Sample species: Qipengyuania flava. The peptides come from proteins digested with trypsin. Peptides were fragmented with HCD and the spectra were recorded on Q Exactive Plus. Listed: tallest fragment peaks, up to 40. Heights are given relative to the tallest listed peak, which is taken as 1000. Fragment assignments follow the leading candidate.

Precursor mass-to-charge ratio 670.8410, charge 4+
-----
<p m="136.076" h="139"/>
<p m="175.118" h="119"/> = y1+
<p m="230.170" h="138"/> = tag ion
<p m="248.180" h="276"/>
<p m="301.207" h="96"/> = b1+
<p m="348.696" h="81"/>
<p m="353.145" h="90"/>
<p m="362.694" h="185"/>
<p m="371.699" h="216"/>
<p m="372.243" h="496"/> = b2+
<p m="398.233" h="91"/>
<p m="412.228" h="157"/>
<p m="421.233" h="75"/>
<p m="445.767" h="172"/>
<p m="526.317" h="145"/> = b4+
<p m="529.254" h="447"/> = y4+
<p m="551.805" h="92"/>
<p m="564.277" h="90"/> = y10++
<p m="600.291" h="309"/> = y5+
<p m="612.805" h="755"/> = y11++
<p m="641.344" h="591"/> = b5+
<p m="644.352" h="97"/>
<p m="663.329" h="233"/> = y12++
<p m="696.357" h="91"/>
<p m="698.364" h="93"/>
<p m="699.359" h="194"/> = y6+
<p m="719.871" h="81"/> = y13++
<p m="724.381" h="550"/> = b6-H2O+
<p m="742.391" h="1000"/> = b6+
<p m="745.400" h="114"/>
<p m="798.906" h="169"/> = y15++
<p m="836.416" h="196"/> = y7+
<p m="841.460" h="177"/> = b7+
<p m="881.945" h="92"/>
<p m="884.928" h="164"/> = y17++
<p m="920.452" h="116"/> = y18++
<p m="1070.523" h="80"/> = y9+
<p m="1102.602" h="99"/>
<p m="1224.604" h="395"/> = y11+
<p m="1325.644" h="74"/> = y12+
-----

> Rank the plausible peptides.
(+229.16)-AAPGDTVAGDGTLTPGPHHVAPPC(+57.02)R
Est. probability: 99%